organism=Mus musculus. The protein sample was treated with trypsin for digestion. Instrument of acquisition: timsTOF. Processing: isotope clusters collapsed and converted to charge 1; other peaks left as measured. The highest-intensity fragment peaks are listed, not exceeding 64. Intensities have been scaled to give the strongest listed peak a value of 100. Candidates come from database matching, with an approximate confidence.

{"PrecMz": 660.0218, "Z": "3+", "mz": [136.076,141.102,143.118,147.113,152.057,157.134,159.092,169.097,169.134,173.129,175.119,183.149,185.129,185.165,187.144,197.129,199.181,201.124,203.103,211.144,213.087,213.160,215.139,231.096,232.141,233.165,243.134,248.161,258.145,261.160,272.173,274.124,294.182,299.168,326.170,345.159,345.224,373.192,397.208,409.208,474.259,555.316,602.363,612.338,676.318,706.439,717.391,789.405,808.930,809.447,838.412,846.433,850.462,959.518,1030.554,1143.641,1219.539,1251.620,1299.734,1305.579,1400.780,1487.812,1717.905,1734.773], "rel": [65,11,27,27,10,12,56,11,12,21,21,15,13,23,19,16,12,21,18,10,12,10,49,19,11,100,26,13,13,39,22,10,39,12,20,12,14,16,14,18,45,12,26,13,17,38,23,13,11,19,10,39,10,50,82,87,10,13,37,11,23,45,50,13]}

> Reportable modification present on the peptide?
No, nothing to report.

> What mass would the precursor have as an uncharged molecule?
1977.044 Da, the result of (m/z minus 1.00728) times 3.

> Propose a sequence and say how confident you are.
1. LFTESTGVLALEDKELGR | 99%

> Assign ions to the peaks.
| m/z | ion |
|---|---|
| 157.134 | int(LA-CO) |
| 175.119 | y1+ |
| 185.129 | int(LA) |
| 185.165 | int(VL-CO) |
| 203.103 | int(TE-CO) |
| 213.087 | int(TE-H2O) |
| 213.160 | int(VL) |
| 215.139 | int(LE-CO) |
| 231.096 | int(TE) |
| 232.141 | y2+ |
| 233.165 | a2+ |
| 243.134 | int(LE) |
| 258.145 | int(KE) |
| 261.160 | b2+ |
| 345.224 | y3+ |
| 602.363 | y5+ |
| 717.391 | y6+ |
| 808.930 | y15++ |
| 846.433 | y7+ |
| 959.518 | y8+ |
| 1030.554 | y9+ |
| 1143.641 | y10+ |
| 1299.734 | y12+ |
| 1400.780 | y13+ |
| 1487.812 | y14+ |
| 1717.905 | y16+ |

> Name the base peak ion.
The ion observed at m/z 233.165 is a2+. It represents the first 2 residues (LF), charge 1+, minus CO.

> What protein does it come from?
Calcium-dependent secretion activator 1 (Cadps, Q80TJ1), residues 460 to 477; it is shared, with other genes numbering 1.

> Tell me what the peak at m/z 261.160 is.
m/z 261.160 is assigned as b2+, that is, the first 2 residues (LF), charge 1+.

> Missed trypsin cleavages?
1, namely after K14.